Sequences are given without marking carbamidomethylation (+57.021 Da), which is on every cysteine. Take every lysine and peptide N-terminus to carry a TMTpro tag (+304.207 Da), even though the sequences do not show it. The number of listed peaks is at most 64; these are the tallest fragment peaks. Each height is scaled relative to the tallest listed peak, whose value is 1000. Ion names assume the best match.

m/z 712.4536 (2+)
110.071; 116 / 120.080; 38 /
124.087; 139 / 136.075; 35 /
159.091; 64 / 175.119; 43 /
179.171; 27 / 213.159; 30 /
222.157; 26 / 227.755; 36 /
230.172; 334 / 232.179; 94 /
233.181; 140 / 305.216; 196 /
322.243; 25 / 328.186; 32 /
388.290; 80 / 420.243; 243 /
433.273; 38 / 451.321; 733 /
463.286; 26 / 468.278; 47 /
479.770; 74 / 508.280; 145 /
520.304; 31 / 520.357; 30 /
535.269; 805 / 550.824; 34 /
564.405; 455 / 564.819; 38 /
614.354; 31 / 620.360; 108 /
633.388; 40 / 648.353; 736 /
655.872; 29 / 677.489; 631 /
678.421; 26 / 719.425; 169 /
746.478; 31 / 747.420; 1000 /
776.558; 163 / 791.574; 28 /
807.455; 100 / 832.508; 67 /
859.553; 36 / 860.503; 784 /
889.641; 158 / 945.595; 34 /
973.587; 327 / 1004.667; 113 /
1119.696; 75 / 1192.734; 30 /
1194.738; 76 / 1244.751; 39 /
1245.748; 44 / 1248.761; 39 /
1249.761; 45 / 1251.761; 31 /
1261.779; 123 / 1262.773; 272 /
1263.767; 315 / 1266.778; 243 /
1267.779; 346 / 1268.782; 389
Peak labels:
451.321  y1+ +K
564.405  y2+ +L
677.489  y3+ +L
776.558  y4+ +V
889.641  y5+ +L
1004.667  y6+ +D
420.243  b1+ +D
535.269  b2+ +D
648.353  b3+ +L
747.420  b4+ +V
860.503  b5+ +L
973.587  b6+ +L
620.360  a3+
719.425  a4+
832.508  a5+
945.595  a6+
213.159  LV internal
328.186  DLV internal
305.216  intact tag
Top hit: DDLVLLK
Confidence in the match: 0.99
Modified residues: only the fixed ones
Elemental formula: C53[13C]14H116N10[15N]4O18
Calculated mass: 1422.8943 Da
Explained intensity: 63%
Bonds covered: 6 of 6
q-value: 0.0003
Observed mass: 1422.893 Da
Stretches of unproven order: none

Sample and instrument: Material from Homo sapiens was analysed. Experimental condition: material: cells. Proteolysis: trypsin. Fragmentation type: HCD.